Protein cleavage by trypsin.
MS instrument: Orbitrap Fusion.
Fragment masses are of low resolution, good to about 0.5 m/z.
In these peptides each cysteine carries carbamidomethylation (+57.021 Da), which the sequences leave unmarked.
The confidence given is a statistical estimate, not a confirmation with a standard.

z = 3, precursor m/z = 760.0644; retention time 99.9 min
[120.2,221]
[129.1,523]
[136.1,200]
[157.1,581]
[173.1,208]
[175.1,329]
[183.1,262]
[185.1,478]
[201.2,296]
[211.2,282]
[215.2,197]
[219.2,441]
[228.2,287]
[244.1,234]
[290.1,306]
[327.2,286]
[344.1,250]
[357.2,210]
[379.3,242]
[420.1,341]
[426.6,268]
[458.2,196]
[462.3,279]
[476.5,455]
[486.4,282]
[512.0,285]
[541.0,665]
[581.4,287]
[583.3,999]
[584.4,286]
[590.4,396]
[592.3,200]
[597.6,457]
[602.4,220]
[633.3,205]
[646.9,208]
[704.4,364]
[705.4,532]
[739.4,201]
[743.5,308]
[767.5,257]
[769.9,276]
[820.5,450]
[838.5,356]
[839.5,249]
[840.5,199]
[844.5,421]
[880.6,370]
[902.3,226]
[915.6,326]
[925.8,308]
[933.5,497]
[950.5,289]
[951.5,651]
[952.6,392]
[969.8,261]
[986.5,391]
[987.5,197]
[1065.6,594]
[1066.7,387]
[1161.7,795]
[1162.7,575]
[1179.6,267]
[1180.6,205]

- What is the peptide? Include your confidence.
  VPFLDHELVELAATCPPELK
Assignment confidence: very strong, 99%
Not ruled out: none

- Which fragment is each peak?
  120.2,imm F
129.1,y1-H2O
344.1,b3
458.2,y8++
476.5,b8++
486.4,y4
581.4,b10-H2O++
583.3,y5
584.4,y5 iso1
590.4,b10++
646.9,b11++
743.5,y6
820.5,b7-H2O
838.5,b7
844.5,y7
915.6,y8
933.5,b8-H2O
951.5,b8
952.6,b8 iso1
986.5,y9
987.5,y9 iso1
1179.6,b10
1180.6,b10 iso1